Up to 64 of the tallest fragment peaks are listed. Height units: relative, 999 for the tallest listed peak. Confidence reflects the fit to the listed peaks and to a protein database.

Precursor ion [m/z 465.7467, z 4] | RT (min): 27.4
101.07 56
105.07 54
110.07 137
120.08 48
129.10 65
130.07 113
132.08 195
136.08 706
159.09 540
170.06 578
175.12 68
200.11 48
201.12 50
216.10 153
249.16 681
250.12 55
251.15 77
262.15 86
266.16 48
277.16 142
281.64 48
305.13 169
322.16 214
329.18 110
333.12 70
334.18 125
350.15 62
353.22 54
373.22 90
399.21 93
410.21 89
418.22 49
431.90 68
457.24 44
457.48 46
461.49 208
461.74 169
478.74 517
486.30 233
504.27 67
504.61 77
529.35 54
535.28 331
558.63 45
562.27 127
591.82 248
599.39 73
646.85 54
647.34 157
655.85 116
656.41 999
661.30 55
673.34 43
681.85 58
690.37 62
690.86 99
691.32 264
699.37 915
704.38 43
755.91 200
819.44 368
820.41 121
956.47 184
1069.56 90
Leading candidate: WYLSQILHKEYHSR (low); else WYLSQLLHKEYHSR (low)
Precursor neutral mass: 1858.958 Da
Explained peaks (top candidate):
ion	m/z
Q immonium	101.07
H immonium	110.07
Y immonium	136.08
W immonium	159.09
y(1)	175.12
y(3)^2	200.11
int. LS	201.12
int. SQ	216.10
int. LH	251.15
y(2)	262.15
int. HK	266.16
y(4)^2	281.64
a(2)	322.16
int. LSQ	329.18
b(2)	350.15
y(3)	399.21
y(6)^2	410.21
precursor-17^4	461.49
precursor-17^4+i	461.74
y(7)^2	478.74
y(8)^2	535.28
y(13)^3	558.63
y(4)	562.27
y(9)^2	591.82
y(10)-18^2	646.85
y(10)-17^2	647.34
y(10)^2	655.85
b(5)-17	661.30
y(11)-18^2	690.37
y(11)-17^2	690.86
y(5)	691.32
y(11)^2	699.37
y(12)^2	755.91
y(7)	956.47
y(8)	1069.56

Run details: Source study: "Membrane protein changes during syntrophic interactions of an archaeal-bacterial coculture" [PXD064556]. Species in the dataset: Nitratidesulfovibrio vulgaris str. Hildenborough and Methanococcus maripaludis S2. Digestion enzyme: trypsin. Spectra were recorded on Orbitrap Exploris 480 using HCD fragmentation.